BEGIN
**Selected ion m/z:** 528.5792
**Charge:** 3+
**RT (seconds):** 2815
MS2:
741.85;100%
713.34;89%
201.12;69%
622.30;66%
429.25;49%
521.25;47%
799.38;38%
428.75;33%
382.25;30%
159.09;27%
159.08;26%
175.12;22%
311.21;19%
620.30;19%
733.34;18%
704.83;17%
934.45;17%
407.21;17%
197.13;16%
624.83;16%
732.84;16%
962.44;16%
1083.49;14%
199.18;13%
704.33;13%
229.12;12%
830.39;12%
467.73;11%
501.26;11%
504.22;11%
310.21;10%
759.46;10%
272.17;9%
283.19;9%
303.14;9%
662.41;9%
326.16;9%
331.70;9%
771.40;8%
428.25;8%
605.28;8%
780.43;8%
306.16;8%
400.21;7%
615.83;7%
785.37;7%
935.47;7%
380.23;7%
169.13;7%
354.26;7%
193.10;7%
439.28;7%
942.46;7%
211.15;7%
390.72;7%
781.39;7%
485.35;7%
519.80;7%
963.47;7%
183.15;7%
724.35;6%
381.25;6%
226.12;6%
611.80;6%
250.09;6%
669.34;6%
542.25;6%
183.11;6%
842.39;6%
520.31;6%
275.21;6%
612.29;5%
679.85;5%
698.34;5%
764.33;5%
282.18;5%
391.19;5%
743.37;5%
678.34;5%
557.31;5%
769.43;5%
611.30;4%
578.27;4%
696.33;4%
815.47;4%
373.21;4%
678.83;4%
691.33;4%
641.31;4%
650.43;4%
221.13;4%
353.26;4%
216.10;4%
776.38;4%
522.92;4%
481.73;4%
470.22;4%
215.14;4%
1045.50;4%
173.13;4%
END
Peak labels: b2 at 159.08; W immonium at 159.09; y1 at 175.12; int(TN) at 216.10; y5-NH3^2 at 303.14; y2 at 306.16; b8-H2O^2 at 391.19; int(GWR) at 400.21; y3 at 407.21; b9^2 at 481.73; b4 at 501.26; y4-NH3 at 504.22; y4 at 521.25; y10^2 at 542.25; y11-H2O^2 at 611.30; y11-H2O^2 13C at 611.80; y11^2 at 620.30; y5 at 622.30; y12-H2O^2 at 704.33; y12-NH3^2 at 704.83; y12^2 at 713.34; b7-H2O at 724.35; y13-H2O^2 at 732.84; y13-NH3^2 at 733.34; y13^2 at 741.85; y6 at 785.37; b8 at 799.38; y7 at 842.39; a9 at 934.45; b9 at 962.44; y10 at 1083.49
Interpretation: TGWRPGSGYTNTMR
Match confidence: high, 99%
Alternatives: none found
Calculated monoisotopic mass: 1582.7311 Da
Matched intensity: 51%
Cleavages seen: 11 of 13
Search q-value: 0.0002
Precursor neutral mass: 1582.716 Da
Residues whose order the peaks leave open: P5-S7

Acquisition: Sample species: Cricetulus griseus. The digesting enzyme was trypsin. The instrument in this experiment was Orbitrap Eclipse; ions were fragmented by HCD.